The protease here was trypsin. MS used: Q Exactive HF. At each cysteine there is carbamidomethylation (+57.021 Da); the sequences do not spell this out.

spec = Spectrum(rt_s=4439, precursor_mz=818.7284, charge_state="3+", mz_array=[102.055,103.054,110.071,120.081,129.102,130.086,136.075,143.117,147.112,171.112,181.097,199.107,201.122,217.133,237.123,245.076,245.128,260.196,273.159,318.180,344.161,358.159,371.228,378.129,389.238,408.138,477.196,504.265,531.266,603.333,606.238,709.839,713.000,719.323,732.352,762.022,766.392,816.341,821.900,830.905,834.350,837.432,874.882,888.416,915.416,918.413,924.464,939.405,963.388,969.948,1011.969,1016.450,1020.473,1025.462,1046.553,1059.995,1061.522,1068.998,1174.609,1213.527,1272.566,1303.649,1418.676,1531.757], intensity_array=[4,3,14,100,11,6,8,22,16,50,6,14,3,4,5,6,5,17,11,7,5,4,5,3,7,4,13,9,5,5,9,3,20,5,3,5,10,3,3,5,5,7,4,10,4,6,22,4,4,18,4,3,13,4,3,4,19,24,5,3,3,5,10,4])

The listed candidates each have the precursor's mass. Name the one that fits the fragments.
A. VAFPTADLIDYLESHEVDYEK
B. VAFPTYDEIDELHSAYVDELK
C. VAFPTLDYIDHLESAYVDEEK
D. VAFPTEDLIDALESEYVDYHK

B - VAFPTYDEIDELHSAYVDELK. Matched b and y ions stand at 6 for A, 22 for B, 6 for C and 6 for D.

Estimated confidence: 0.99
Peak annotations: Imm-E at 102.055, Imm-H at 110.071, Imm-F at 120.081, y(1)-H2O at 129.102, y(1)-NH3 at 130.086, Imm-Y at 136.075, a(2) at 143.117, y(1) at 147.112, b(2) at 171.112, int(PT-H2O) at 181.097, int(PT) at 199.107, int(FP-CO) at 217.133, int(DE) at 245.076, int(FP) at 245.128, y(2) at 260.196, b(3) at 318.180, int(DEI) at 358.159, y(3)-H2O at 371.228, y(3) at 389.238, int(YDE) at 408.138, int(PTYD) at 477.196, y(4) at 504.265, y(9)++ at 531.266, y(5) at 603.333, int(PTYDE) at 606.238, y(12)++ at 709.839, y(18)+++ at 713.000, int(PTYDEI) at 719.323, y(19)+++ at 762.022, y(6) at 766.392, y(14)-H2O++ at 821.900, y(14)++ at 830.905, y(7) at 837.432, y(15)++ at 888.416, y(8) at 924.464, y(16)++ at 969.948, y(17)-NH3++ at 1011.969, y(17)++ at 1020.473, y(18)-H2O++ at 1059.995, y(9) at 1061.522, y(18)++ at 1068.998, y(10) at 1174.609, y(11) at 1303.649, y(12) at 1418.676, y(13) at 1531.757